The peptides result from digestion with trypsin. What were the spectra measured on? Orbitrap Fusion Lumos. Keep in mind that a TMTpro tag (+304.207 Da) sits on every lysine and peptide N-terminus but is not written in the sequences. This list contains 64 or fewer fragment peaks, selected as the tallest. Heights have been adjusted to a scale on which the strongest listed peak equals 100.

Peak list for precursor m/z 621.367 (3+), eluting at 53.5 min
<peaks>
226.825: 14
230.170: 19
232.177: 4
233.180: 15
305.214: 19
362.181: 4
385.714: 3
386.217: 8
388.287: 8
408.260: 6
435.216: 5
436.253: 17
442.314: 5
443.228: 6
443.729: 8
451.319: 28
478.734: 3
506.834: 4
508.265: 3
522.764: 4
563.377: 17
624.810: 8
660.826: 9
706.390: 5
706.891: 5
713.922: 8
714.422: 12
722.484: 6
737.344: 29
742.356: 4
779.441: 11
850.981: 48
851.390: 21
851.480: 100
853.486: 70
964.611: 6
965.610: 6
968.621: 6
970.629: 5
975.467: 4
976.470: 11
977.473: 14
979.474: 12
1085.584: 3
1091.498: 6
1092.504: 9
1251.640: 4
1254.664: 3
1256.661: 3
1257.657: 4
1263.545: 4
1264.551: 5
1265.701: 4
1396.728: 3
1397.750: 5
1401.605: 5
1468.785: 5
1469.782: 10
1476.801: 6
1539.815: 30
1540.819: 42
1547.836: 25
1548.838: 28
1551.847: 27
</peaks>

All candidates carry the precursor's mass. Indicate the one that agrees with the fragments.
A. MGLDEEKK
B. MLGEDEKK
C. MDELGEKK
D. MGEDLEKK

Which one? D, MGEDLEKK.

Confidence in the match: high, 99%
Peak assignments: 305.214 [tag ion] | 408.260 [a_1] | 436.253 [b_1] | 442.314 [y_2 2+] | 451.319 [y_1] | 506.834 [y_3 2+] | 563.377 [y_4 2+] | 706.390 [b_7 2+] | 706.891 [b_7 2+ iso1] | 713.922 [y_7 2+] | 714.422 [y_7 2+ iso1] | 737.344 [b_4] | 979.474 [b_6]